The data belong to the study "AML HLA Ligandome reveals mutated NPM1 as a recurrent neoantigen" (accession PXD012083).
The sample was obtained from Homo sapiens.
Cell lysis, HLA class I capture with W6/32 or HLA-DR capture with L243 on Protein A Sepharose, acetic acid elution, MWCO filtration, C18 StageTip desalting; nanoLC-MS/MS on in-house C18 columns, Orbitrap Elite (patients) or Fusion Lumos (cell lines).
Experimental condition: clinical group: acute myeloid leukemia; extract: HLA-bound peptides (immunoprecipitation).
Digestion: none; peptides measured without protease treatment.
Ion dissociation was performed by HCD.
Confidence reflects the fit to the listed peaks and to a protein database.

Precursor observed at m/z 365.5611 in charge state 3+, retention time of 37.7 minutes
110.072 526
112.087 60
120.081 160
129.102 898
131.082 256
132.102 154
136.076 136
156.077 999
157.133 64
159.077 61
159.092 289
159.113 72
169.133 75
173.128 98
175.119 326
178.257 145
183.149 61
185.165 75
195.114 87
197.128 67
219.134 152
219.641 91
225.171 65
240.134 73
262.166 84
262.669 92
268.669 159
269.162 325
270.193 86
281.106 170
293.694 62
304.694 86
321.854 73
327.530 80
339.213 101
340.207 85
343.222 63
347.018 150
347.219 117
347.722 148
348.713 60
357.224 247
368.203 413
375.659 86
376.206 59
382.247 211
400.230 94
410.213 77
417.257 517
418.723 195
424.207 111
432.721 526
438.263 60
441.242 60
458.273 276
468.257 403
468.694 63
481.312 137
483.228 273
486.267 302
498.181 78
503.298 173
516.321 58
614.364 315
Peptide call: RISEKVLLH
Reliability: 99%
Modifications: none | Theoretical neutral mass: 1093.6608 Da | Precursor error: +0.6 ppm | Protein's organism: Homo sapiens
Peak labels:
110.072 526 imm H
112.087 60 imm R-NH3
120.081 160 unknown
129.102 898 unknown
131.082 256 unknown
132.102 154 unknown
136.076 136 unknown
156.077 999 y1
157.133 64 unknown
159.077 61 unknown
159.092 289 unknown
159.113 72 unknown
169.133 75 unknown
173.128 98 unknown
175.119 326 unknown
178.257 145 unknown
183.149 61 unknown
185.165 75 unknown
195.114 87 unknown
197.128 67 unknown
219.134 152 unknown
219.641 91 unknown
225.171 65 unknown
240.134 73 unknown
262.166 84 unknown
262.669 92 unknown
268.669 159 unknown
269.162 325 y2
270.193 86 b2
281.106 170 unknown
293.694 62 unknown
304.694 86 unknown
321.854 73 unknown
327.530 80 unknown
339.213 101 b3-H2O
340.207 85 unknown
343.222 63 unknown
347.018 150 unknown
347.219 117 unknown
347.722 148 unknown
348.713 60 unknown
357.224 247 b3
368.203 413 unknown
375.659 86 unknown
376.206 59 unknown
382.247 211 y3
400.230 94 unknown
410.213 77 unknown
417.257 517 unknown
418.723 195 unknown
424.207 111 unknown
432.721 526 unknown
438.263 60 unknown
441.242 60 unknown
458.273 276 a4
468.257 403 b4-H2O
468.694 63 unknown
481.312 137 y4
483.228 273 unknown
486.267 302 b4
498.181 78 unknown
503.298 173 unknown
516.321 58 unknown
614.364 315 b5